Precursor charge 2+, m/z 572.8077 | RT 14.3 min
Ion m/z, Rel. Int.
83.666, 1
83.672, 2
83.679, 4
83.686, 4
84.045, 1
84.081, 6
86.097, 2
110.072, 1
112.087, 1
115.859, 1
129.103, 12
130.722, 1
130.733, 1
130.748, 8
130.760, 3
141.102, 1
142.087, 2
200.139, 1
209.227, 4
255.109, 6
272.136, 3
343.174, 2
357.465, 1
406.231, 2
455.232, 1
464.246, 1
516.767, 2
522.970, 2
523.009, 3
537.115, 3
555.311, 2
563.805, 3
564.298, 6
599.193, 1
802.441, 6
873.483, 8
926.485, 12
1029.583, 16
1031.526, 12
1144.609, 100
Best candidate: DRAPSRKDSL 0.99
Elemental formula: C46H81N17O17
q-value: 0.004
From protein: Suppressor of fused homolog (SUFU, Q9UMX1)
Residues: 338-347
Taxon: Homo sapiens
Order not shown by the fragments: P4-K7, S9-L10
Ions assigned: y7 = 802.441, y8 = 873.483, y9 = 1029.583, b2 = 272.136, b3 = 343.174, b7²⁺ = 406.231, b8 = 926.485, b2-NH3 = 255.109, b8-NH3²⁺ = 455.232, precursor-H2O²⁺ = 563.805, precursor-NH3²⁺ = 564.298, precursor = 1144.609, immonium K-NH3 = 84.081, immonium L/I = 86.097, immonium R-NH3 = 112.087

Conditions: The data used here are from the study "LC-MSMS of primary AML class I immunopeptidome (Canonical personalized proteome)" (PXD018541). The specimen is from Homo sapiens. Conditions of this sample: material: leukemic blasts; clinical group: acute myeloid leukemia; extract: MHC class I peptides. Sample preparation did not include digestion with a protease. Data were collected on Q Exactive HF.